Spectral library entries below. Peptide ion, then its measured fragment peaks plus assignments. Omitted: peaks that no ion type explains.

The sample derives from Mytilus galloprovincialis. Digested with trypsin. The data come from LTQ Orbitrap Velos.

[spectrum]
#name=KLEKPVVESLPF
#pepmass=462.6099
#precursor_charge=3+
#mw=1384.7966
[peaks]
- 120.082; 4 F immonium
- 166.087; 6 y1
- 263.140; 100 y2
- 296.198; 5 int PVV
- 353.220; 4 b3-H2O
- 371.231; 9 b3
- 496.793; 11 b9-H2O++
- 499.326; 7 b4
- 505.799; 16 b9++
- 553.336; 7 b10-H2O++
- 562.342; 9 b10++
- 695.453; 4 b6
- 992.586; 4 b9-H2O
- 1010.590; 9 b9
ID confidence: 0.99